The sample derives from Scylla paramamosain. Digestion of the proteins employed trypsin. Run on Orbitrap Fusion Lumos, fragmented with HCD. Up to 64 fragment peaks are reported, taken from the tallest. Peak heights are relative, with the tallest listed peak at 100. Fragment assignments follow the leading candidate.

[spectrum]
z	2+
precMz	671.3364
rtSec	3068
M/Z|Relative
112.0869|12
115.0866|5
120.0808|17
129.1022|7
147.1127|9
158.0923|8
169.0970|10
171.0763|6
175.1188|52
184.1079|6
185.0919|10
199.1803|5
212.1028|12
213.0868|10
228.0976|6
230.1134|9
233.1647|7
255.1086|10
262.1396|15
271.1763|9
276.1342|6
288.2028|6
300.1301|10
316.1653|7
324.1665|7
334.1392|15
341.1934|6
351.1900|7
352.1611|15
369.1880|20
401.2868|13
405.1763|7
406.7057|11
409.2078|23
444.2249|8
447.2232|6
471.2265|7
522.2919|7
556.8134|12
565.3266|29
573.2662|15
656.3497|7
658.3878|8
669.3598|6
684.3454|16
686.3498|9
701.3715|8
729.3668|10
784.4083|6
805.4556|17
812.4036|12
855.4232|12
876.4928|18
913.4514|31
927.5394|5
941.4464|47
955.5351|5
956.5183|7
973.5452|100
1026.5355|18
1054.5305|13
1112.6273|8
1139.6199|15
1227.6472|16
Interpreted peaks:
147.11 y1
262.14 y2
409.21 y3
522.29 y4
669.36 y5
855.42 y7
230.11 b3
129.10 y1-H2O
212.10 b3-H2O
120.08 imm F
ID: AGTSGLGEFIFDK
Confidence: highly likely
Precursor mass error: -2.2 ppm
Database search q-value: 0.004